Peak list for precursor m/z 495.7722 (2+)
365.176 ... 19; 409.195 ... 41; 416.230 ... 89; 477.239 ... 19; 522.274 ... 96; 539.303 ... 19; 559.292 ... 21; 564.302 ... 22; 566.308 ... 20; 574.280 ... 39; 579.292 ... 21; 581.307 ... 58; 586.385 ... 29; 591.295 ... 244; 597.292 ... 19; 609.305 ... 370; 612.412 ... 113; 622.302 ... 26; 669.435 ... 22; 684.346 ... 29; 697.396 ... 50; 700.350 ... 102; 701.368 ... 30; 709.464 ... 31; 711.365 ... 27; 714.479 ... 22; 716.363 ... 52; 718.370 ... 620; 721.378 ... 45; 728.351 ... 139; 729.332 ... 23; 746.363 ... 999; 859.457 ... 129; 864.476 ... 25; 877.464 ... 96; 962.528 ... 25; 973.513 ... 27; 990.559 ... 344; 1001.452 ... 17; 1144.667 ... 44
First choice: HRDLSHIL (high)
Formula: C43H71N15O12
Theoretical neutral mass: 989.5407 Da
Mass error: -10.9 ppm
Backbone bonds with an ion: 6 of 7
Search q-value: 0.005
From protein: E3 ubiquitin-protein ligase RNF213 (RNF213, Q63HN8)
Residues: 659-666
Organism: Homo sapiens
Order taken from the database: H1-R2
Explained peaks: b6-NH3++ at 365.176; b3 at 409.195; b4 at 522.274; a5 at 581.307; b5-H2O at 591.295; b5 at 609.305; y6 at 697.396; a6 at 718.370; b6-H2O at 728.351; b6-NH3 at 729.332; b6 at 746.363; b7 at 859.457

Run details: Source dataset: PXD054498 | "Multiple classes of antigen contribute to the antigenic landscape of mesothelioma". Species: Homo sapiens. Conditions of this sample: material: pleural effusion cells; clinical group: epithelioid malignant pleural mesothelioma; extract: HLA class I peptides (W6/32 immunoprecipitation). No digest: the peptides were measured without adding a protease. Run on Bruker Daltonics timsTOF series.